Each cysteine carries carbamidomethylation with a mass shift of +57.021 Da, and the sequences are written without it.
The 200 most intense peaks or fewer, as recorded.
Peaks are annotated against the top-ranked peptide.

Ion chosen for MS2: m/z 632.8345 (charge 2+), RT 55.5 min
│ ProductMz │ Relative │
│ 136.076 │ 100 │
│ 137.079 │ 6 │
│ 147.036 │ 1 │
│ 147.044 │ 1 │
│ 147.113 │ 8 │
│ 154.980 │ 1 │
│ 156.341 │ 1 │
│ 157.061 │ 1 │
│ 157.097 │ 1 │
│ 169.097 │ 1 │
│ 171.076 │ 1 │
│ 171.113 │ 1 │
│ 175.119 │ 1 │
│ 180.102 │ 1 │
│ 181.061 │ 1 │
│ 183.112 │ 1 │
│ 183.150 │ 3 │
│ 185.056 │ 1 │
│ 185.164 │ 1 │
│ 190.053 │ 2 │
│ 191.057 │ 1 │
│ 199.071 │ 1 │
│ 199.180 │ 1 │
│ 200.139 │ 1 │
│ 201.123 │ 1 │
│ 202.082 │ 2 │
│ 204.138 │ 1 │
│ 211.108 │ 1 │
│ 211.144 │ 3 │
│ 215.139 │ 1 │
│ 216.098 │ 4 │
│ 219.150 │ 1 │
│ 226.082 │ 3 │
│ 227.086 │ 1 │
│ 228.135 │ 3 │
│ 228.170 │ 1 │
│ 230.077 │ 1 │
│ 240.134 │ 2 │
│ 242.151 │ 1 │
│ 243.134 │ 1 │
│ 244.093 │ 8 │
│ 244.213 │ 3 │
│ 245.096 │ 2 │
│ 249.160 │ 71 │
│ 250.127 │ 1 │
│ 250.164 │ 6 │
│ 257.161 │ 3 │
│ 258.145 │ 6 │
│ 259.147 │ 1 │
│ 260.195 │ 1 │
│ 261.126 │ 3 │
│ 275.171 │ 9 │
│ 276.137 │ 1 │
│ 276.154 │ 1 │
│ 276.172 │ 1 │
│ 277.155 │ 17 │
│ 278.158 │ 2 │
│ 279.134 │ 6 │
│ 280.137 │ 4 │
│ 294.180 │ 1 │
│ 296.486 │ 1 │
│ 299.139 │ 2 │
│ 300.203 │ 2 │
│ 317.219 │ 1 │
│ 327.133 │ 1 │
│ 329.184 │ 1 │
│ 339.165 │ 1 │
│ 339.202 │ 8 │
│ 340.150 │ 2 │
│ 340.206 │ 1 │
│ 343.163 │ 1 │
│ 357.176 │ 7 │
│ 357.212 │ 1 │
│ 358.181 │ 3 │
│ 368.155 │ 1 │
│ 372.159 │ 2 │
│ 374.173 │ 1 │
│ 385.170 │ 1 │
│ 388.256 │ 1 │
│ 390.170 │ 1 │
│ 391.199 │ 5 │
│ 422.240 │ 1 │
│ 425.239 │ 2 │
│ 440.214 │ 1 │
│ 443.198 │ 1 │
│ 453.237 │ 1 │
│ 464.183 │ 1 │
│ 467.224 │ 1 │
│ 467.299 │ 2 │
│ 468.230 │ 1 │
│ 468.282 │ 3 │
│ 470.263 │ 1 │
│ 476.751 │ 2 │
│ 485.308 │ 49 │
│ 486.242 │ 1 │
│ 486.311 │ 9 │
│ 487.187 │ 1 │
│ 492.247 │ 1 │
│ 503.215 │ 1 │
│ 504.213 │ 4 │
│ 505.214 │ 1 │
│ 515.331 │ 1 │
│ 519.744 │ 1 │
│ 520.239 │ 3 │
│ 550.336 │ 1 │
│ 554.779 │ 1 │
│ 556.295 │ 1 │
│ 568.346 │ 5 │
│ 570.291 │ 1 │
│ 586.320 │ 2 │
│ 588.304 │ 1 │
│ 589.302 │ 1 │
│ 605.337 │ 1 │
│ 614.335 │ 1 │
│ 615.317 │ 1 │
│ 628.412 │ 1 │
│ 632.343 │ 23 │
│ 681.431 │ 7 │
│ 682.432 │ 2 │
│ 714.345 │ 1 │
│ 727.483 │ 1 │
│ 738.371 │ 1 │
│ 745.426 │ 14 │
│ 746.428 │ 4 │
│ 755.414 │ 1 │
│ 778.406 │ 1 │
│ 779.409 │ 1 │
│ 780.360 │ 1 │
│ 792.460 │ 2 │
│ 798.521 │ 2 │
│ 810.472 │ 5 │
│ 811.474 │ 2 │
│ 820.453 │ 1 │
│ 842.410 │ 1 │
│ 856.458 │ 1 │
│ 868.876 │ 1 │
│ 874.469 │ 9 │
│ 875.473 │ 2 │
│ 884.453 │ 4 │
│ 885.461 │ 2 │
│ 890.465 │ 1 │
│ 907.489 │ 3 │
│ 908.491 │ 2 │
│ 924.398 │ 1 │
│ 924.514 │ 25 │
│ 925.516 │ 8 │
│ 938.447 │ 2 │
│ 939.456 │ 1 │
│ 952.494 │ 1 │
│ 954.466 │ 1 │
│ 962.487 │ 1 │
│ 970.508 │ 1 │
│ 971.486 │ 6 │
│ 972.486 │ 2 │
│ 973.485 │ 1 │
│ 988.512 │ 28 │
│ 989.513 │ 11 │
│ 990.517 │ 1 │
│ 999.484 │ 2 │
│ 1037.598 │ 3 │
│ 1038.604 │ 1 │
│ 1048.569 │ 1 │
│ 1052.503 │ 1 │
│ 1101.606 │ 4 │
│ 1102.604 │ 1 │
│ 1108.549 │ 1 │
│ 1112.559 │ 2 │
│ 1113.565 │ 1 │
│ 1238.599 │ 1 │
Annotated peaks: 136.076 [immonium Y]; 137.079 [immonium Y M+1]; 147.113 [y1]; 183.150 [internal PL-28]; 200.139 [internal LN-28]; 211.144 [internal PL]; 215.139 [internal EL-28]; 216.098 [internal NE-28]; 226.082 [internal NE-18]; 227.086 [internal NE-18 M+1]; 228.135 [internal LN]; 242.151 [internal LQ]; 243.134 [internal EL]; 244.093 [internal NE]; 245.096 [internal M(ox)P]; 249.160 [a2]; 250.164 [a2 M+1]; 257.161 [y2-18]; 258.145 [y2-17]; 259.147 [y2-17 M+1]; 261.126 [internal LM(ox)]; 275.171 [y2]; 276.172 [y2 M+1]; 277.155 [b2]; 278.158 [b2 M+1]; 339.165 [internal LNE-18]; 339.202 [internal PLQ]; 340.206 [internal PLQ M+1]; 357.176 [internal LNE]; 358.181 [internal LM(ox)P]; 372.159 [internal ELM(ox)-18]; 374.173 [b3-17]; 388.256 [y3]; 390.170 [internal ELM(ox)]; 391.199 [b3]; 467.299 [y4-18]; 468.282 [y4-17]; 470.263 [internal LNEL]; 485.308 [y4]; 486.242 [y8-17^2]; 486.311 [y4 M+1]; 492.247 [a4]; 503.215 [b4-17]; 504.213 [internal NELM(ox)]; 505.214 [internal NELM(ox) M+1]; 520.239 [b4]; 568.346 [y5-64]; 615.317 [b5-18]; 681.431 [y6-64]; 682.432 [y6-64 M+1]; 745.426 [y6]; 746.428 [y6 M+1]; 780.360 [b6]; 810.472 [y7-64]; 811.474 [y7-64 M+1]; 856.458 [y7-18]; 874.469 [y7]; 875.473 [y7 M+1]; 924.514 [y8-64]; 925.516 [y8-64 M+1]; 970.508 [y8-18]; 971.486 [y8-17]; 972.486 [y8-17 M+1]; 973.485 [y8-17 M+2]; 988.512 [y8]; 989.513 [y8 M+1]; 990.517 [y8 M+2]; 1037.598 [y9-64]; 1038.604 [y9-64 M+1]; 1101.606 [y9]; 1102.604 [y9 M+1]
What it could be:
- YLNELM(ox)PLQK | secure, 99%
Molecular formula: C57H93N13O17S
Theoretical neutral mass: 1263.6533 Da
Explained intensity: 78%
Bonds covered: 8 of 9

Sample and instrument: Origin (species): Entamoeba histolytica HM-1:IMSS. Recorded for this sample: strain: HM-1:IMSS; material: trophozoites; genotype: HA-EhRacM overexpression; treatment: DSP crosslinking; medium: BIS medium; extract: anti-HA co-immunoprecipitation eluate. Digestion of the proteins employed trypsin. Acquired on Orbitrap Fusion Lumos.